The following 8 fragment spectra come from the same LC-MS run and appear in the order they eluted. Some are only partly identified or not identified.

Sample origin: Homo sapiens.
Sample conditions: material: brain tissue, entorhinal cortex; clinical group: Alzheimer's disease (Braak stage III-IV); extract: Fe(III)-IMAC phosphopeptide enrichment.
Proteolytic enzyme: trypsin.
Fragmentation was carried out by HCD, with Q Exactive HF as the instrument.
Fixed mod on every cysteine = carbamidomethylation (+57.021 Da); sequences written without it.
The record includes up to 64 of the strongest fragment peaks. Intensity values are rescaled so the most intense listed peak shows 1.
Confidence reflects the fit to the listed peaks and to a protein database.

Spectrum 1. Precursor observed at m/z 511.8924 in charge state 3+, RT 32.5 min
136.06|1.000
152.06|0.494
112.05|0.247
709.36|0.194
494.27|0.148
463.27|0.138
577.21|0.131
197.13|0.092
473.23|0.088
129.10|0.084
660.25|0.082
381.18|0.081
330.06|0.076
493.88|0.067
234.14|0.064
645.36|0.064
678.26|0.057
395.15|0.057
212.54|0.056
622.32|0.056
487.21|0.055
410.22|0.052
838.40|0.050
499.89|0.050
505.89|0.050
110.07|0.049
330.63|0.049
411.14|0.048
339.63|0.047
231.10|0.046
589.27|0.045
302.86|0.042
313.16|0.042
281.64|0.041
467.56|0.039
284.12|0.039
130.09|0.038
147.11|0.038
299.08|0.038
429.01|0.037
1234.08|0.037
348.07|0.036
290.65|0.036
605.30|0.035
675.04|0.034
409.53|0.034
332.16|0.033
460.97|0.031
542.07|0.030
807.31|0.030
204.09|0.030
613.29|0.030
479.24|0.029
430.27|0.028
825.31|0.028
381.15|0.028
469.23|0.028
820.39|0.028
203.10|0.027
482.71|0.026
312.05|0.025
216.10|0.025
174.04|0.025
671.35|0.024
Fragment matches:
147.11  y1
234.14  y2
381.18  y3
494.27  y4
622.32  y5
709.36  y6
838.40  y7
411.14  b3
825.31  b7
129.10  y1-H2O
130.09  y1-NH3
430.27  y4-CH4SO
605.30  y5-NH3
645.36  y6-CH4SO
820.39  y7-H2O
313.16  b3-H3PO4
410.22  b4-H3PO4
577.21  b5-H2O
678.26  b6-H2O
339.63  b6-H2O²⁺
807.31  b7-H2O
479.24  precursor-H3PO4³⁺
505.89  precursor-H2O³⁺
First choice: SRS(+79.97)PSTESQLM(+15.99)SK (prob. 75%); else S(+79.97)RSPSTESQLM(+15.99)SK (prob. 20%)
Positional isomers that this scan does not fully resolve.
Observed mass: 1532.655 Da

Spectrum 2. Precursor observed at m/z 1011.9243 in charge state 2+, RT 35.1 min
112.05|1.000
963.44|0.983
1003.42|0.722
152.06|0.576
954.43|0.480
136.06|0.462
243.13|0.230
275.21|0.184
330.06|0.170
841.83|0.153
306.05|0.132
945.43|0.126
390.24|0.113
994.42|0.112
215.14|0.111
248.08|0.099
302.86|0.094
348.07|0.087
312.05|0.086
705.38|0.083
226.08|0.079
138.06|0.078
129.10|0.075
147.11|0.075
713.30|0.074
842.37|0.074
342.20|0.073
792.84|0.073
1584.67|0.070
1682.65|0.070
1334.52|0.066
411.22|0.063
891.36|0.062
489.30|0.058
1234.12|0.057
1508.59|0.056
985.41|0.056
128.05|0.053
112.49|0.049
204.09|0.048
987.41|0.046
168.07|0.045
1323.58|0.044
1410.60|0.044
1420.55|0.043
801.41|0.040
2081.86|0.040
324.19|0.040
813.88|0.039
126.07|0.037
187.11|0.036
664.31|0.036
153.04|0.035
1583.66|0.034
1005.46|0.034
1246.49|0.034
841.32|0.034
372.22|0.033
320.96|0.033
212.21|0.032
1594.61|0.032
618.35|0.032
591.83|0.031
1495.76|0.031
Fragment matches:
147.11  y1
275.21  y2
390.24  y3
489.30  y4
618.35  y5
705.38  y6
987.41  y8
1246.49  y11
1420.55  y13
1594.61  y15
841.32  y16²⁺
243.13  b2
342.20  b3
129.10  y1-H2O
372.22  y3-H2O
1583.66  y16-H3PO4
324.19  b3-H2O
411.22  b4-H2O
215.14  a2
1003.42  precursor-NH3²⁺
First choice: ELVSSSSSGSDS(+79.97)DSEVDKK (prob. 95%)
Observed mass: 2021.834 Da

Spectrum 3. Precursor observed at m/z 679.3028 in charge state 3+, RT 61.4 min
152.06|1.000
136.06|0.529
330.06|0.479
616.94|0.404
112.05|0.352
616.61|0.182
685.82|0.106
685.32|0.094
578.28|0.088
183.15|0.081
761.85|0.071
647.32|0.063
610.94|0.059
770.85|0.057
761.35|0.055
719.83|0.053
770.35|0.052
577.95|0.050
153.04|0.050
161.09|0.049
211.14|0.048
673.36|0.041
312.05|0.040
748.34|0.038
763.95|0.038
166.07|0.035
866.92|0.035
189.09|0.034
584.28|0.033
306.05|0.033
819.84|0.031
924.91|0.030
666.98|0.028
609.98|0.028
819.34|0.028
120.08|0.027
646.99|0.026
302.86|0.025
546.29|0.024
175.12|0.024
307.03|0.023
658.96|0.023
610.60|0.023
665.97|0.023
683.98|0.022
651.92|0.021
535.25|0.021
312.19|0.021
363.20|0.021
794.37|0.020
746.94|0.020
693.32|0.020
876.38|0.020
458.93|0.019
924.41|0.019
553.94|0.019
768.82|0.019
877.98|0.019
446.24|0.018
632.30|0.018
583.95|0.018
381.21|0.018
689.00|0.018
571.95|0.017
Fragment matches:
175.12  y1
446.24  y4
673.36  y7
685.32  y13²⁺
768.82  y14²⁺
819.34  y15²⁺
924.41  y17²⁺
616.61  y17³⁺
189.09  b2
719.83  y14-H3PO4²⁺
770.35  y15-H3PO4²⁺
381.21  b4-H2O
161.09  a2
685.82  y13²⁺ M+1
770.85  y15-H3PO4²⁺ M+1
819.84  y15²⁺ M+1
924.91  y17²⁺ M+1
First choice: TSPLTS(+79.97)PTNCSHGGLSPSR (prob. 85%)
Observed mass: 2034.887 Da

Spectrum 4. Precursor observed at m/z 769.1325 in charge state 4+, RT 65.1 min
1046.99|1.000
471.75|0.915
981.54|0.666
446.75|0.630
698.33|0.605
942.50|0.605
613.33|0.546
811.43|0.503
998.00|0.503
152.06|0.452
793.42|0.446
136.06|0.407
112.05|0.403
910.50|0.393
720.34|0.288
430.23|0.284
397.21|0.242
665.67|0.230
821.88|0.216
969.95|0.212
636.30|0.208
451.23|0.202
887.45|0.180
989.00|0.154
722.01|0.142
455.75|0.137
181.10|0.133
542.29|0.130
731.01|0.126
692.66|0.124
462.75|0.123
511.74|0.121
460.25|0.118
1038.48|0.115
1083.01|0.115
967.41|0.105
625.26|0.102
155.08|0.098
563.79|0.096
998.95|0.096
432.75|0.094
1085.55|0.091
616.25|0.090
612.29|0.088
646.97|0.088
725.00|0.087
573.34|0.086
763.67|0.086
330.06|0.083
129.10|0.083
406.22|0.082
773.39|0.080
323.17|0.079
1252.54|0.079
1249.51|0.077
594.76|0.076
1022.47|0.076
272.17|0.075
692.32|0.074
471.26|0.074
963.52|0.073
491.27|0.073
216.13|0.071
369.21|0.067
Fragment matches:
430.23  y4
887.45  y9
1085.55  y11
1252.54  y12
821.88  y16²⁺
969.95  y19²⁺
646.97  y19³⁺
1046.99  y21²⁺
698.33  y21³⁺
722.01  y22³⁺
471.26  b5
542.29  b6
613.33  b7
811.43  b9
406.22  b9²⁺
910.50  b10
455.75  b10²⁺
981.54  b11
491.27  b11²⁺
793.42  b18²⁺
129.10  y1-H2O
998.00  y21-H3PO4²⁺
1038.48  y21-NH3²⁺
397.21  b9-H2O²⁺
446.75  b10-H2O²⁺
963.52  b11-H2O
155.08  int PG
323.17  int APGP
369.21  int APTV
451.23  int PGPAQ
First choice: KAEAAAAPTVAPGPAQPGHVS(+79.97)PTPATTSPGEK (prob. 85%)
Observed mass: 3072.501 Da

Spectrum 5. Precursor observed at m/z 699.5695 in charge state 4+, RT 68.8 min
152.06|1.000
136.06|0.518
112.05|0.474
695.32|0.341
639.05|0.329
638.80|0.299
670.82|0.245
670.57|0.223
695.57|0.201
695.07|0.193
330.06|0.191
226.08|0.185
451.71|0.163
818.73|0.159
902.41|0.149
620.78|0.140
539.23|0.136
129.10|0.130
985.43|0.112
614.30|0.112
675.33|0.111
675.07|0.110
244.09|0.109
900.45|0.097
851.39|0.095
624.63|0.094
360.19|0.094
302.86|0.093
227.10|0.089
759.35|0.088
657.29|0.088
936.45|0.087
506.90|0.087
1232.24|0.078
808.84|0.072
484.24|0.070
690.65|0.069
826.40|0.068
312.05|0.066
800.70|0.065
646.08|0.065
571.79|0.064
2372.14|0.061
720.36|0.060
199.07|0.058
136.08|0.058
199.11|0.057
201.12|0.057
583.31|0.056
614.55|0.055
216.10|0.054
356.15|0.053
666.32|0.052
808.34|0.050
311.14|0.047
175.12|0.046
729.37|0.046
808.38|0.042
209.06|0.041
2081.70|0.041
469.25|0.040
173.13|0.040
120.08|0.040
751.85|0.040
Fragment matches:
175.12  y1
360.19  y5²⁺
620.78  y9²⁺
808.34  y12²⁺
539.23  y12³⁺
985.43  y15²⁺
657.29  y15³⁺
851.39  y20³⁺
638.80  y20⁴⁺
244.09  b2
826.40  b7
571.79  y9-H3PO4²⁺
759.35  y12-H3PO4²⁺
936.45  y15-H3PO4²⁺
226.08  b2-H2O
808.38  b7-H2O
729.37  b13-H3PO4²⁺
216.10  a2
675.07  precursor-H3PO4⁴⁺
695.07  precursor-H2O⁴⁺
695.32  precursor-NH3⁴⁺
356.15  int PEE
484.24  int PEEK
583.31  int PEEKV
120.08  imm F
136.08  imm Y
639.05  y20⁴⁺ M+1
675.33  precursor-H3PO4⁴⁺ M+1
695.57  precursor-NH3⁴⁺ M+1
808.84  y12²⁺ M+1
First choice: ENPEEKVPEKPPT(+79.97)PKES(+79.97)PHFYR (prob. 90%)
Observed mass: 2794.249 Da

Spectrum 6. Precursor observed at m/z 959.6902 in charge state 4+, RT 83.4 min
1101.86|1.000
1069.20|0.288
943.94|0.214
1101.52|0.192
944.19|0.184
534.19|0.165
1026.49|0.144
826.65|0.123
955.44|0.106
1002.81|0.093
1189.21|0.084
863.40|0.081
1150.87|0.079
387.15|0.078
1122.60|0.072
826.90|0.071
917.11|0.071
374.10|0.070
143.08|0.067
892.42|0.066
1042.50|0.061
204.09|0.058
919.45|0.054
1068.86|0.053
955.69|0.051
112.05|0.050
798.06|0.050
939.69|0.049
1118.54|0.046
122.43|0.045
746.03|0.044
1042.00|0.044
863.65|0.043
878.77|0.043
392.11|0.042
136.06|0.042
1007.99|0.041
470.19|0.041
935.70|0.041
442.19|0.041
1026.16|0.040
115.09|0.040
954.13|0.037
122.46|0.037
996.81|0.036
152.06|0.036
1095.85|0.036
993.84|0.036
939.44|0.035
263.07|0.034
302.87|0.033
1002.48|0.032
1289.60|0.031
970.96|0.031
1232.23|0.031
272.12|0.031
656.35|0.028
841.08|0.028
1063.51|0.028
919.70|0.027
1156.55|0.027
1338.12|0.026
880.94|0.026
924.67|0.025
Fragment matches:
656.35  y6
1122.60  y11
1289.60  y12
1002.48  y28³⁺
1026.16  y29³⁺
1101.52  y31³⁺
143.08  b2
272.12  b3
387.15  b4
534.19  b5
470.19  b5-CH4SO
115.09  a2
955.44  precursor-NH3⁴⁺
955.69  precursor-NH3⁴⁺ M+1
1002.81  y28³⁺ M+1
1026.49  y29³⁺ M+1
First choice: AAEDM(+15.99)PEAEQDLERPPTPAGGRPDS(+79.97)PGLQAPAGQQR (prob. 75%); else AAEDM(+15.99)PEAEQDLERPPT(+79.97)PAGGRPDSPGLQAPAGQQR (prob. 15%)
Positional isomers that this scan does not fully resolve.
Observed mass: 3834.732 Da

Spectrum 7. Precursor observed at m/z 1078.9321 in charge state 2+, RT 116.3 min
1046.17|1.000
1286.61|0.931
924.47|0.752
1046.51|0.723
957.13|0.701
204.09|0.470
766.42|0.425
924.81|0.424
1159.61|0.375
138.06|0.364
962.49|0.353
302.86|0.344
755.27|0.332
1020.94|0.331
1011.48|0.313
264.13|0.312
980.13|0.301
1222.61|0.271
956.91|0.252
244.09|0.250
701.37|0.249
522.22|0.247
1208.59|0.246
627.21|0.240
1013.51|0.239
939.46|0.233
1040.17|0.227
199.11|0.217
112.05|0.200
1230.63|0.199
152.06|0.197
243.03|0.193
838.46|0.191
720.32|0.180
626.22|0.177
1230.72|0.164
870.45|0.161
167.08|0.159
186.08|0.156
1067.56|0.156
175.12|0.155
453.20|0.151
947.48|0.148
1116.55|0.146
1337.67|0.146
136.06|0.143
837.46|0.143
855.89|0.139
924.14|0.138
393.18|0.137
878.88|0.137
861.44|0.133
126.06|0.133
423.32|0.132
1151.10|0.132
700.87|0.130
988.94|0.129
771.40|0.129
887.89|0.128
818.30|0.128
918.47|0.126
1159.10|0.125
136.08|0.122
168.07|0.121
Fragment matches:
939.46  y9
1286.61  y12
887.89  y16²⁺
1222.61  y12-CH4SO
855.89  y16-CH4SO²⁺
878.88  y16-H2O²⁺
136.08  imm Y
First choice: GASS(+79.97)PDM(+15.99)EPSYGGGLFDM(+15.99)VK (prob. 50%); else GAS(+79.97)SPDM(+15.99)EPSYGGGLFDM(+15.99)VK (prob. 10%)
Positional isomers that this scan does not fully resolve.
Observed mass: 2155.850 Da

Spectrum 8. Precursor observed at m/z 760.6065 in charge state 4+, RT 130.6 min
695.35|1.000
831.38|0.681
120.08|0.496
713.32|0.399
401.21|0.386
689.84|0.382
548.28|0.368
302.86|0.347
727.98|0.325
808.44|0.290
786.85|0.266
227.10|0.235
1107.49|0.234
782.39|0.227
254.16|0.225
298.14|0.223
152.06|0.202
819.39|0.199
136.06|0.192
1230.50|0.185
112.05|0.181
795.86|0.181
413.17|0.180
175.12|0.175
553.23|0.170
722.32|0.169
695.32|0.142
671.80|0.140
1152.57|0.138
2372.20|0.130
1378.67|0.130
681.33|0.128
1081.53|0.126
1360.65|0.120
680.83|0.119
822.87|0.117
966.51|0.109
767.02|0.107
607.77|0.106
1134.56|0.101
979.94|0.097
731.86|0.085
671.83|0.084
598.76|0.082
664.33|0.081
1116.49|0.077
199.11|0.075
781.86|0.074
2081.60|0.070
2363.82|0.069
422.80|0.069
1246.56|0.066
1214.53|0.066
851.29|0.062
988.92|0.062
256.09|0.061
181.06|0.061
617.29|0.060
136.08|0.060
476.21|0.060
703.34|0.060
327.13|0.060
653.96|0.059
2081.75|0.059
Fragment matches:
175.12  y1
401.21  y3
548.28  y4
695.35  y5
808.44  y6
966.51  y8
1081.53  y9
1152.57  y10
1378.67  y12
689.84  y12²⁺
254.16  b2
1214.53  b11
607.77  b11²⁺
671.80  b12²⁺
722.32  b13²⁺
795.86  b14²⁺
831.38  b15²⁺
979.94  b18²⁺
1116.49  b21²⁺
1246.56  b23²⁺
1134.56  y10-H2O
1360.65  y12-H2O
680.83  y12-H2O²⁺
819.39  b8-H3PO4
598.76  b11-H2O²⁺
713.32  b13-H2O²⁺
786.85  b14-H2O²⁺
782.39  b15-H3PO4²⁺
1107.49  b21-H2O²⁺
199.11  int PE-CO
227.10  int PE
298.14  int APE
413.17  int PEAD
120.08  imm F
681.33  y12-H2O²⁺ M+1
First choice: RPSGSQHS(+79.97)PSLQTFAPEADGTIFFPER (prob. 55%); else RPS(+79.97)GSQHSPSLQTFAPEADGTIFFPER (prob. 20%); else RPSGS(+79.97)QHSPSLQTFAPEADGTIFFPER (prob. 20%)
Positional isomers that this scan does not fully resolve.
Observed mass: 3038.397 Da